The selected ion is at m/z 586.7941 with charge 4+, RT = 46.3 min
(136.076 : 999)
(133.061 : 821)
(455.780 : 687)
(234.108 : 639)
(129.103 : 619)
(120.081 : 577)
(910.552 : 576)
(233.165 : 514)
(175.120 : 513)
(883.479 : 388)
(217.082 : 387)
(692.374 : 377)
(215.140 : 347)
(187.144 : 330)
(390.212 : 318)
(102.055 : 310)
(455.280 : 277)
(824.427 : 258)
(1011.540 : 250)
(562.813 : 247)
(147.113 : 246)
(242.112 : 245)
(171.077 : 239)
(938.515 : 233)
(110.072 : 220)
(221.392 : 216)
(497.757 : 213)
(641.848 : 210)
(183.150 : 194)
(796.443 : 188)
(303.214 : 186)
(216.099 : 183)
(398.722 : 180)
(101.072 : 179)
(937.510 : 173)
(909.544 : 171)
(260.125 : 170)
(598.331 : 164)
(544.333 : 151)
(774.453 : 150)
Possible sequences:
1. LTNENM[Oxidation]EITSALQSEQHVKR, very high, 99%
Mods: oxidation on M6; Elemental formula: C96H162N30O36S; Theoretical neutral mass: 2343.1489 Da; Precursor mass error: -0.7 ppm; Neutral mass: 2343.147 Da; Residues whose order the peaks leave open: L1-T2, N3-I8, E15-V18
Fragment ions:
(136.076 : 999) unknown
(133.061 : 821) unknown
(455.780 : 687) unknown
(234.108 : 639) unknown
(129.103 : 619) unknown
(120.081 : 577) unknown
(910.552 : 576) unknown
(233.165 : 514) unknown
(175.120 : 513) y(1)+
(883.479 : 388) y(7)+
(217.082 : 387) unknown
(692.374 : 377) y(12)++
(215.140 : 347) b(2)+
(187.144 : 330) a(2)+
(390.212 : 318) y(6)-NH3++
(102.055 : 310) Imm-E
(455.280 : 277) unknown
(824.427 : 258) unknown
(1011.540 : 250) y(8)+
(562.813 : 247) y(9)++
(147.113 : 246) unknown
(242.112 : 245) internal TSA-H2O
(171.077 : 239) unknown
(938.515 : 233) unknown
(110.072 : 220) Imm-H
(221.392 : 216) unknown
(497.757 : 213) y(8)-NH3++
(641.848 : 210) y(11)++
(183.150 : 194) unknown
(796.443 : 188) y(6)+
(303.214 : 186) y(2)+
(216.099 : 183) unknown
(398.722 : 180) y(6)++
(101.072 : 179) Imm-Q
(937.510 : 173) unknown
(909.544 : 171) unknown
(260.125 : 170) internal TSA
(598.331 : 164) y(10)++
(544.333 : 151) unknown
(774.453 : 150) unknown

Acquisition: The sample comes from Homo sapiens. Sample details: material: colon tissue; method: LC-MS/MS, Q Exactive HF. Enzymatic digestion was performed using trypsin. Fragmentation = HCD.